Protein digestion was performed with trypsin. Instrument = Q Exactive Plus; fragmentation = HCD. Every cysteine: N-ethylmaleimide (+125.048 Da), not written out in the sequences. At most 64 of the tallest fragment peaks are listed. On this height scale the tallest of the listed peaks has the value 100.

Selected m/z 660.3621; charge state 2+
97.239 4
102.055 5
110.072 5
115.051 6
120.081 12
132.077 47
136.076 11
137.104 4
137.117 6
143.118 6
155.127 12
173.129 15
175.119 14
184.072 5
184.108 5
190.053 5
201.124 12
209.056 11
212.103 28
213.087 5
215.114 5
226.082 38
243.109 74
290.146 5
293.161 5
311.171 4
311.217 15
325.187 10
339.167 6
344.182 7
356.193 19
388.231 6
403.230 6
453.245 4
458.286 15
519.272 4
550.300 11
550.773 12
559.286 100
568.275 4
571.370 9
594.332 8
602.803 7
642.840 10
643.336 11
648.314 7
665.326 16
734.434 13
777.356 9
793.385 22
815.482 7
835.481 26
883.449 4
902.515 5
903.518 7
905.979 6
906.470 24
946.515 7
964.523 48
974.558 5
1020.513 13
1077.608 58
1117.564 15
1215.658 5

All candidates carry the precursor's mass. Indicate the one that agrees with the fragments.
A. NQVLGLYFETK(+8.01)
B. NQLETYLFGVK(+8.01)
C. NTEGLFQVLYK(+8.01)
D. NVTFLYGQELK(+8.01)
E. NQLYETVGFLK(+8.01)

Option B, NQLETYLFGVK(+8.01). Match counts for b and y ions: 3 for A, 10 for B, 1 for C, 1 for D and 6 for E.

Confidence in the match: 99%
Peak labels: 243.109 b2, 1077.608 y9, 964.523 y8, 226.082 b2-NH3, 835.481 y7, 356.193 b3, 311.217 y3, 458.286 y4, 734.434 y6, 155.127 y1, 120.081 imm F, 136.076 imm Y, 571.370 y5, 594.332 y10-H2O++, 344.182 internal-LET, 946.515 y8-H2O, 339.167 b3-NH3, 137.117 y1-H2O, 215.114 a2, 102.055 imm E, 568.275 b5-H2O